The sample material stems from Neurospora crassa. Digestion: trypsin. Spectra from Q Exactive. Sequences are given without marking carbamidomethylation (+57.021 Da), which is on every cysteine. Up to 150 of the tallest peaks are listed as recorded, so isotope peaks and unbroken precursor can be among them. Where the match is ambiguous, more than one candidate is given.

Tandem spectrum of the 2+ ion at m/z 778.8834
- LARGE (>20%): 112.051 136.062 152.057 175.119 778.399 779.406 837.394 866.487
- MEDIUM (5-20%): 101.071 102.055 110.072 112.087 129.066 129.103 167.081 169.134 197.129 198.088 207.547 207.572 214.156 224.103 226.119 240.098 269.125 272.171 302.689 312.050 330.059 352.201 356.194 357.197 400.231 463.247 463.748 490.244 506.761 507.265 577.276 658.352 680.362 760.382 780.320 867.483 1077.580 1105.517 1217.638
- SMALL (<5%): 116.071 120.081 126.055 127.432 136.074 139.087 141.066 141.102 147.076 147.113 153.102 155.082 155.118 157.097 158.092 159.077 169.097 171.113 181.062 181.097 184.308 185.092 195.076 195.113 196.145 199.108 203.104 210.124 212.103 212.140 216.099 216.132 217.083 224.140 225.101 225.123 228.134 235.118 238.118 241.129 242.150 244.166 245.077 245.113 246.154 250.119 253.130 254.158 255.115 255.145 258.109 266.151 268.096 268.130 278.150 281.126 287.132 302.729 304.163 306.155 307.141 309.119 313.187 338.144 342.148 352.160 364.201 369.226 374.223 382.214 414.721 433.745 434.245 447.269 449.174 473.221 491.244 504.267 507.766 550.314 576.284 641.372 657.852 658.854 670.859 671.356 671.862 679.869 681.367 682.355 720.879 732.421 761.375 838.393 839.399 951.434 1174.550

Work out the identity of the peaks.
175.119 = y1; 272.171 = y2; 400.231 = y3; 641.372 = y5; 866.487 = y7; 433.745 = y7²⁺; 1077.580 = y9; 242.150 = b2; 313.187 = b3; 158.092 = y1-NH3; 255.145 = y2-NH3; 1217.638 = y11-H3PO4; 224.140 = b2-H2O; 225.123 = b2-NH3; 101.071 = a1; 214.156 = a2; 112.087 = R-NH3 immonium; 867.483 = y7 iso1

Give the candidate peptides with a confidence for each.
QIAS(+79.97)PNPQLQQPR - 99%

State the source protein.
Zn(2)-C6 fungal-type domain-containing protein (NCU08063, Q7SGM0), residues 203 to 215.

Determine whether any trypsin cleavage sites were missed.
The peptide contains none.

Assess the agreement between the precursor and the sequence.
From the calculated m/z, 778.8827, an error of +0.9 ppm follows.